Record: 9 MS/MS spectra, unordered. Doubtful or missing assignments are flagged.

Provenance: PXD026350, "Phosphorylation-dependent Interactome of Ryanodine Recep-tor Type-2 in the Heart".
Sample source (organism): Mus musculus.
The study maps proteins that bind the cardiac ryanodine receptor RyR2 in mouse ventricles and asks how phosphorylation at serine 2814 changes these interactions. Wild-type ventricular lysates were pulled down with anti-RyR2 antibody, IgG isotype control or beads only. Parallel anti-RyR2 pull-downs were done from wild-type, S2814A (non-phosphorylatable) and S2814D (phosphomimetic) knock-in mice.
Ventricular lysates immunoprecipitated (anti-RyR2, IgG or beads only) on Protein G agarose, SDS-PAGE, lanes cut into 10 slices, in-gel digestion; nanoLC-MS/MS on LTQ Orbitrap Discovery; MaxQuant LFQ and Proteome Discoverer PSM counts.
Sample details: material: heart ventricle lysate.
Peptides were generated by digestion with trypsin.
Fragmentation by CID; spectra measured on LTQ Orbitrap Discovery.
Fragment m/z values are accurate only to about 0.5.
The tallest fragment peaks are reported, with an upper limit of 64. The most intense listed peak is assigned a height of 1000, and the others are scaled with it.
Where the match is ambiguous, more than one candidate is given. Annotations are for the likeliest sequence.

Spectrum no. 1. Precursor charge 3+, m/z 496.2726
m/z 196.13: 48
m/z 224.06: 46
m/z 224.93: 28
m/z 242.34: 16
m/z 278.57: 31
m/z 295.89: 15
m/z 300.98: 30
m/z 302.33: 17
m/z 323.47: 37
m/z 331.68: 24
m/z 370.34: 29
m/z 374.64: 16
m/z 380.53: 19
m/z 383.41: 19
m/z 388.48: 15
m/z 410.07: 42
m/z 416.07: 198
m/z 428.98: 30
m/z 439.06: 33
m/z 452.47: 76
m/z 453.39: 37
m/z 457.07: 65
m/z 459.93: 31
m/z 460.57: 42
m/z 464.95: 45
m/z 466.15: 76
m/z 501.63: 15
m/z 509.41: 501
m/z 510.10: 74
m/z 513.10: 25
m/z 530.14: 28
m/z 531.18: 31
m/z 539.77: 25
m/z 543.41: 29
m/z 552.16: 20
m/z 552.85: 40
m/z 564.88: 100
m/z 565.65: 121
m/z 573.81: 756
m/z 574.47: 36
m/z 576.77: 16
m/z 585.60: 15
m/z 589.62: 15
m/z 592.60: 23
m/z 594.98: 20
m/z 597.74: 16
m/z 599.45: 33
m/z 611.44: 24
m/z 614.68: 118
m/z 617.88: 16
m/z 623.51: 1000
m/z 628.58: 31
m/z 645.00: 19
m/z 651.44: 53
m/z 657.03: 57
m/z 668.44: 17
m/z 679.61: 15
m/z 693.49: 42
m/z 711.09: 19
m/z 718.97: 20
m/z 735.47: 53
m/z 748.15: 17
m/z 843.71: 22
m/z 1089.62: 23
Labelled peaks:
* 509.41 = y8++
* 573.81 = y9++
* 623.51 = y10++
* 416.07 = y10+++
* 657.03 = b11++
* 564.88 = y9-H2O++
* 565.65 = y9-NH3++
* 224.06 = b2-H2O
* 614.68 = y10-H2O++ or y10-NH3++
Peptide call: QLVESD(cam)INSLRR 70%

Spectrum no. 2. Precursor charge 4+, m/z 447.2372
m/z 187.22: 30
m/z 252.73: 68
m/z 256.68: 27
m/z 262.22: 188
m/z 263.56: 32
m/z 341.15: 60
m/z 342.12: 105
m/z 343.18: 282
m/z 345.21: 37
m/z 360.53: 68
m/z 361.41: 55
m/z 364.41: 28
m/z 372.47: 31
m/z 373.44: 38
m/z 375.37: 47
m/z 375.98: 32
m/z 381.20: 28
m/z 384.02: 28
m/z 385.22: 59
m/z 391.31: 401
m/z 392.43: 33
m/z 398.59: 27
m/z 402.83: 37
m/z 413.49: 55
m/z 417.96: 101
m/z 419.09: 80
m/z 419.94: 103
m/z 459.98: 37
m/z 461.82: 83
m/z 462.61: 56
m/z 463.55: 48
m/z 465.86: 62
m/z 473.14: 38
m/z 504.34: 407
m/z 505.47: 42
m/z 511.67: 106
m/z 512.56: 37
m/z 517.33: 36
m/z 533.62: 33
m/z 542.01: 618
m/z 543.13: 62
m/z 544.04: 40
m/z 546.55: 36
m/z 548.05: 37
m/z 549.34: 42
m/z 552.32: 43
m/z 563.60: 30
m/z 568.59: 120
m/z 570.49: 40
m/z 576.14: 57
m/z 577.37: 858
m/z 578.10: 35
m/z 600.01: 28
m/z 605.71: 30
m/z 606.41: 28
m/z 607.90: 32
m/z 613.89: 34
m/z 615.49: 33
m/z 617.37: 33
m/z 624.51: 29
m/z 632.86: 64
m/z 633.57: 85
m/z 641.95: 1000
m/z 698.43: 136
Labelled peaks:
* 262.22 = y2
* 391.31 = y3
* 504.34 = y4
* 342.12 = b5++
* 542.01 = b8++
* 577.37 = b9++
* 641.95 = b10++
* 698.43 = b11++
* 568.59 = b9-H2O++
* 633.57 = y5 or b10-NH3++
* 392.43 = y3 13C
* 505.47 = y4 13C
Peptide call: VRQLE(cam)RENAELESR 30%; alternatively (cam)-VRQLERENAELESR 25%
Too few site-determining ions to place the modification firmly.

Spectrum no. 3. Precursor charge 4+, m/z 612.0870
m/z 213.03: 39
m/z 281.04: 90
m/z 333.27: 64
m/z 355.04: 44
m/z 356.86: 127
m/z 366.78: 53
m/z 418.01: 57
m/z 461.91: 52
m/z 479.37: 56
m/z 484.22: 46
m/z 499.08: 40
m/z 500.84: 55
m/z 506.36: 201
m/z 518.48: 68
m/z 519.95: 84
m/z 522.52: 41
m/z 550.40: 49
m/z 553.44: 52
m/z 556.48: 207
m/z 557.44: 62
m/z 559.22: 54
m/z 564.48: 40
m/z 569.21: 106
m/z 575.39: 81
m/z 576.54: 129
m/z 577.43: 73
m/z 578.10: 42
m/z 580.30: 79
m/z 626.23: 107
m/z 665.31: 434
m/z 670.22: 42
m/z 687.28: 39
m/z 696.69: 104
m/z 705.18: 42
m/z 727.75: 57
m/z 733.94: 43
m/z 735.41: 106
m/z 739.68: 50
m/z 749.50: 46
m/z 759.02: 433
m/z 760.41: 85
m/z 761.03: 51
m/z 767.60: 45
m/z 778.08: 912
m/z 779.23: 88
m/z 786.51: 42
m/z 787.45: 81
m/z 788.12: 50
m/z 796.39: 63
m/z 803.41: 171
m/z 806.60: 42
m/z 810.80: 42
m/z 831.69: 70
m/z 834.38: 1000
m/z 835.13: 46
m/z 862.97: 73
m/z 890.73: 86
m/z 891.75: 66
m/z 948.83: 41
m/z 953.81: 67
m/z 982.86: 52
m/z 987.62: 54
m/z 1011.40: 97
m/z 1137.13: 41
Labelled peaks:
* 479.37 = y5
* 665.31 = y7
* 519.95 = y15+++
* 735.41 = y20+++
* 759.02 = y21+++
* 987.62 = b9
* 778.08 = b14++
* 834.38 = b15++
* 760.41 = y8-H2O
Peptide call: GIAFEDVRVPKENVLIGEGAGFK 90%
Formula: C111H177N29O33
Intensity explained: 45%
Bond coverage: 8 of 22

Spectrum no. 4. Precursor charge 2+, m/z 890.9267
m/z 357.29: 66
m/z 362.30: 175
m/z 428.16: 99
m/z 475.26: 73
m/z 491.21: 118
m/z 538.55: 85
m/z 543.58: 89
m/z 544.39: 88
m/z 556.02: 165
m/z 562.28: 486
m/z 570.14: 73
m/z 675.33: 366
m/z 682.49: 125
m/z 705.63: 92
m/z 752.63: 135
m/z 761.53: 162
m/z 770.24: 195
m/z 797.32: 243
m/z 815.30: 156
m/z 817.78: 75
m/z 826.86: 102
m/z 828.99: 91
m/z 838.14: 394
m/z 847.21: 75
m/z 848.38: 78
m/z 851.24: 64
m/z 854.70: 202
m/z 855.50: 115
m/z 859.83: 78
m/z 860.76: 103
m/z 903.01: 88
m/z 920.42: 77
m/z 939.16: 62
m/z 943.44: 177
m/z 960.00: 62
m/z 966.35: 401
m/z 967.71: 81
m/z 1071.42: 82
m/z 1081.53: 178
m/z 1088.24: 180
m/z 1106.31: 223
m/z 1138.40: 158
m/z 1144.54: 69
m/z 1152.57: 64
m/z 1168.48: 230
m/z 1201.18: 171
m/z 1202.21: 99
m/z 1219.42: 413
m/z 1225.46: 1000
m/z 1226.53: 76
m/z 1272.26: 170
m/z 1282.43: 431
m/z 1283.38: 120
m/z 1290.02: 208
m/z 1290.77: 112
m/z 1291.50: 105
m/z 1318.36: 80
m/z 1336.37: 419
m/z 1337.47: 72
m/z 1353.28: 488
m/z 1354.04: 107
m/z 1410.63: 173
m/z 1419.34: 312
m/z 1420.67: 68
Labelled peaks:
* 362.30 = y3
* 491.21 = y4
* 562.28 = y5
* 675.33 = y6
* 838.14 = y7
* 966.35 = y9
* 1081.53 = y10
* 1168.48 = y11
* 1225.46 = y12
* 1353.28 = y13
* 770.24 = y14++
* 826.86 = y15++
* 428.16 = b4
* 556.02 = b5
* 815.30 = b8
* 943.44 = b10
* 1106.31 = b11
* 1219.42 = b12
* 1419.34 = b14
* 797.32 = b8-H2O
* 1088.24 = b11-H2O
* 1226.53 = y12 13C
Peptide call: AGLE(cam)QGSDAGYLAESQK 55%; alternatively (cam)-AGLEQGSDAGYLAESQK 10%; alternatively AGLEQGSD(cam)AGYLAESQK 5%
Too few site-determining ions to place the modification firmly.

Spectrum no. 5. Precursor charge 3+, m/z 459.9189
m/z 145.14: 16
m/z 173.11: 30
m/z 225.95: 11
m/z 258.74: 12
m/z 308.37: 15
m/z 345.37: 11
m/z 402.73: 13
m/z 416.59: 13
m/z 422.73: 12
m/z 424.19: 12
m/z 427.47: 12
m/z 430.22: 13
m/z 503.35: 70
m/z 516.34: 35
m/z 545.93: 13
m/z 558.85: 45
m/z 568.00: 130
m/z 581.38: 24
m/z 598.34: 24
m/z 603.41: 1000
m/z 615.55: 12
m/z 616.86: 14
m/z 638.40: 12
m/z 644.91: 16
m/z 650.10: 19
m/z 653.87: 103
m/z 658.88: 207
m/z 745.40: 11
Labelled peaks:
* 516.34 = y4
* 503.35 = y8++
* 568.00 = y9++
* 603.41 = y10++
* 653.87 = y11++
* 173.11 = b2
* 558.85 = y9-H2O++
Peptide call: ATAENEFVALK(cam)K 65%; alternatively ATAENEFVALKK(cam) 5%
Too few site-determining ions to place the modification firmly.

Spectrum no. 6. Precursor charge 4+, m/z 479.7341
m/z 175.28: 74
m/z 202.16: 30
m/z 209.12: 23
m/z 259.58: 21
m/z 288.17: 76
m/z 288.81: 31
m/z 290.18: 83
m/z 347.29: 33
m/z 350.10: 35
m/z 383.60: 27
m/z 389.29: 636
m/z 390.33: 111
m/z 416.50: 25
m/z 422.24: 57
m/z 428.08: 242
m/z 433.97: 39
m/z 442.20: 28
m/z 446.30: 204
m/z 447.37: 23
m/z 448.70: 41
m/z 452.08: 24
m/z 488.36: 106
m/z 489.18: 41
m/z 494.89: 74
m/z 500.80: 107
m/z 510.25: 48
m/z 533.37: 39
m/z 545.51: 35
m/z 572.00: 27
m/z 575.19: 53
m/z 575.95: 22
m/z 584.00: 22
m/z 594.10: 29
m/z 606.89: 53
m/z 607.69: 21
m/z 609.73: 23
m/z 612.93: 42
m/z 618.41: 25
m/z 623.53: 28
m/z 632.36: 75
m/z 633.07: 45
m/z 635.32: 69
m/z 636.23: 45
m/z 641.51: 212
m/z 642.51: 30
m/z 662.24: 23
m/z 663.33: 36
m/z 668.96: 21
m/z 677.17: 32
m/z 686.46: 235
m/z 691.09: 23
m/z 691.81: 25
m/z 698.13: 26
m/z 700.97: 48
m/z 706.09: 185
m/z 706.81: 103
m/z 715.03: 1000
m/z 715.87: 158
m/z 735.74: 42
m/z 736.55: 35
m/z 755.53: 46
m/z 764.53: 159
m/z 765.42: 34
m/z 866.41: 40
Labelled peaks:
* 175.28 = y1
* 290.18 = y2
* 389.29 = y3
* 488.36 = y4
* 635.32 = y5
* 209.12 = b2
* 866.41 = b7
* 641.51 = b11++
* 428.08 = b11+++
* 715.03 = b12++
* 764.53 = b13++
* 706.09 = b12-H2O++
* 390.33 = y3 13C
* 489.18 = y4 13C
Peptide call: HAH(cam)GDQYKATDFVVDR 35%; alternatively (cam)-HAHGDQYKATDFVVDR 25%; alternatively H(cam)AHGDQYKATDFVVDR 10%; alternatively HAHGD(cam)QYKATDFVVDR 5%
Too few site-determining ions to place the modification firmly.

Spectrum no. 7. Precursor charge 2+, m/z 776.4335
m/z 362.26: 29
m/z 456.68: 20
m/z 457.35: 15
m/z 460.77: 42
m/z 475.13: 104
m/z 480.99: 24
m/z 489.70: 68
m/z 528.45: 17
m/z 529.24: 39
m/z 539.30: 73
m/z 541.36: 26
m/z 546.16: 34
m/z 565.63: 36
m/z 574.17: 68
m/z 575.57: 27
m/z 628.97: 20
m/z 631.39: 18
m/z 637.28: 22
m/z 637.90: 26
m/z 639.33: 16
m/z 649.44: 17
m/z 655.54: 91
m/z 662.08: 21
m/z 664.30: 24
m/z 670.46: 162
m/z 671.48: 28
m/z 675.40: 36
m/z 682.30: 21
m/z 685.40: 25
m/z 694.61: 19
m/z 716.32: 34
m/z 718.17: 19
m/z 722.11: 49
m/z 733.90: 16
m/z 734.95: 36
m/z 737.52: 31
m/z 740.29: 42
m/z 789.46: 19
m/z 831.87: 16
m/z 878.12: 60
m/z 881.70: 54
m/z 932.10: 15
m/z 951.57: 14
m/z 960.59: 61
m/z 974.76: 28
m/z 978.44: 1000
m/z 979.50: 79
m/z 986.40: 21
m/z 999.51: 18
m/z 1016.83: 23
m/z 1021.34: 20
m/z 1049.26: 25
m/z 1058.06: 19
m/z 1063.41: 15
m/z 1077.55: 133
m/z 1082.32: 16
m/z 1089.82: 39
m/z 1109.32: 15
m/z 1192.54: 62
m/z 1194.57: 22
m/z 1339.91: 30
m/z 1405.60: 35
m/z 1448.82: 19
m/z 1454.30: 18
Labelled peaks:
* 541.36 = y4
* 655.54 = y5
* 978.44 = y8
* 489.70 = y8++
* 1077.55 = y9
* 539.30 = y9++
* 1192.54 = y10
* 670.46 = y11++
* 475.13 = b4
* 574.17 = b5
* 1405.60 = b12
* 637.28 = y5-H2O
* 960.59 = y8-H2O
* 546.16 = a5
* 979.50 = y8 13C
Peptide call: LVFDVPLLNEH(cam)AK 55%; alternatively LVFDVPLLNE(cam)HAK 15%
Too few site-determining ions to place the modification firmly.

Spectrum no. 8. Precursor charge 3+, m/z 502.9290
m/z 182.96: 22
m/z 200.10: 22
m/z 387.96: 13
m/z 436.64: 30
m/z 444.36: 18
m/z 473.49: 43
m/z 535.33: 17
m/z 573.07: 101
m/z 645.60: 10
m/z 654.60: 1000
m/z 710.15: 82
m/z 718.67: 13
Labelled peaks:
* 573.07 = y9++
* 654.60 = y10++
* 436.64 = y10+++
* 200.10 = b2
* 710.15 = y11-NH3++
* 182.96 = b2-NH3
Peptide call: AQYE(cam)ALVETNRR 35%

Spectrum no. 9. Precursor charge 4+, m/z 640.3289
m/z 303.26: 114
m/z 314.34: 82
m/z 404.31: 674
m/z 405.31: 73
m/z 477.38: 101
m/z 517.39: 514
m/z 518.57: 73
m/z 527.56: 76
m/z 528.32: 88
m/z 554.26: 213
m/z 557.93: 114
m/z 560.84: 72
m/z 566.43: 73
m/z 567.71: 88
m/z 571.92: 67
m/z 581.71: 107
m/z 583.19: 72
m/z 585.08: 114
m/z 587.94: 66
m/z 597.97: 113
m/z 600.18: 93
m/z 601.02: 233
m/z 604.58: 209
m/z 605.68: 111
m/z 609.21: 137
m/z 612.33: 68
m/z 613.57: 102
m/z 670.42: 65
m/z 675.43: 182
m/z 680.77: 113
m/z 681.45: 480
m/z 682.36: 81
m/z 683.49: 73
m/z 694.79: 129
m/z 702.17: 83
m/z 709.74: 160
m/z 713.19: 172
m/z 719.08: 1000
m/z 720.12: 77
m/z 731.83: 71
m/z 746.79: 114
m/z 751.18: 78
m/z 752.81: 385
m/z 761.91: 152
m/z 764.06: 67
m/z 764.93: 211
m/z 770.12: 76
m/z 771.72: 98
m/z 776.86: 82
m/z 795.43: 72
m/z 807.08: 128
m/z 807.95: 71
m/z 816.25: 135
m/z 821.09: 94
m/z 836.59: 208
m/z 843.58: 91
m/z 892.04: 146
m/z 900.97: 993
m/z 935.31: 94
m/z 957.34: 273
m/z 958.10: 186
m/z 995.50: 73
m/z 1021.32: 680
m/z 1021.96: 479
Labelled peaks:
* 303.26 = y3
* 404.31 = y4
* 517.39 = y5
* 761.91 = y13++
* 843.58 = y14++
* 836.59 = b14++
* 900.97 = b15++
* 957.34 = b16++
* 1021.32 = b17++
* 719.08 = b18+++
* 752.81 = b19+++
* 681.45 = b17+++ or b12-H2O++
* 405.31 = y4 13C
* 518.57 = y5 13C
Peptide call: (cam)-SKAEAESLYQSKYEELQITAGR 20%; alternatively SKAEAE(cam)SLYQSKYEELQITAGR 10%; alternatively SKAE(cam)AESLYQSKYEELQITAGR 10%; alternatively SKAEAESLYQSK(cam)YEELQITAGR 5%
Too few site-determining ions to place the modification firmly.